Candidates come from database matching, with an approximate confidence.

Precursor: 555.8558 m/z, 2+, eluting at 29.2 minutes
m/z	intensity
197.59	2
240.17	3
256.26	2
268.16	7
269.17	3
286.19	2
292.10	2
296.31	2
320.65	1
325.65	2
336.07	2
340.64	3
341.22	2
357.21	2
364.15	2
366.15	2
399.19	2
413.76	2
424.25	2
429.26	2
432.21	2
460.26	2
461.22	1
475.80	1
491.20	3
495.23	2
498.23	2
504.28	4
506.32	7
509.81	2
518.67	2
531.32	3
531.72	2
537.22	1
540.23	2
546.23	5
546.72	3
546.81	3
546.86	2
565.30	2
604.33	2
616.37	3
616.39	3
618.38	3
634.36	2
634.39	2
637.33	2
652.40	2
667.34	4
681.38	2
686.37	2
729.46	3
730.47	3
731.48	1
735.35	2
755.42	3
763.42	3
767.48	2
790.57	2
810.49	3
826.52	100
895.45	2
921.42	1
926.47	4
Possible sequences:
  VK(+57.02)PLLQVTR: 75%
  (+57.02)-VKPLLQVTR: 10%
These differ only in where the modification sits.
Neutral mass: 1109.697 Da
Peak annotations (first sequence): {"y7": 826.52, "y8++": 506.32, "b2-NH3": 268.16, "y6": 729.46, "y5": 616.37, "y7++": 413.76, "LQV internal": 341.22}

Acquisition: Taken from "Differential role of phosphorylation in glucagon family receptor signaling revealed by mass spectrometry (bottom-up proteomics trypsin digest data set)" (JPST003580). The specimen is from Homo sapiens. The sample: strain: FreeStyle 293-F; material: cells; treatment: glucagon (1-29); dose: 1 µM; time: 10 min. The digestion used trypsin.